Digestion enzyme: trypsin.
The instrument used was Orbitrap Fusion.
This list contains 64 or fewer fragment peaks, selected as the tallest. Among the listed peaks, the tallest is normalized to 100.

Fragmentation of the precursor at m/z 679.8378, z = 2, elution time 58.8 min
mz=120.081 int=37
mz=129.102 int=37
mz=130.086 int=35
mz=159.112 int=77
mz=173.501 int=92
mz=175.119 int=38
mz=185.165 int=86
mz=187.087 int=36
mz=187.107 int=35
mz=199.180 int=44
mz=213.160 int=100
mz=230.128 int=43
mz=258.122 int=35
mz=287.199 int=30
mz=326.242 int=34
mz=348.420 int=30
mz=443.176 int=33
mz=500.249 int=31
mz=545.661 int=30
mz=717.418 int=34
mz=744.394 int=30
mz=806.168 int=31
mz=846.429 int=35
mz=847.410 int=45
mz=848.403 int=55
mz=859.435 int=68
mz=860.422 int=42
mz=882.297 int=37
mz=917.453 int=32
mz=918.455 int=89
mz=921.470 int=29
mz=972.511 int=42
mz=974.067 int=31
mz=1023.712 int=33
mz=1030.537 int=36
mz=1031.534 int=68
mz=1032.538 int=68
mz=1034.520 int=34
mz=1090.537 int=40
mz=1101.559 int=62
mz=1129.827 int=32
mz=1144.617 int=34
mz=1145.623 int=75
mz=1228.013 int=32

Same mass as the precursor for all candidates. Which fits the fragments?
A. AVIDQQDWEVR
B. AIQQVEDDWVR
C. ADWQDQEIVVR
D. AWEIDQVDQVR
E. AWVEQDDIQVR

D: AWEIDQVDQVR.

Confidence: confident, 99%
Peak annotations: y7 = 859.435, y9 = 1101.559, a2 = 230.128, y8 = 972.511, y1 = 175.119, b2 = 258.122, b4 = 500.249, y6 = 744.394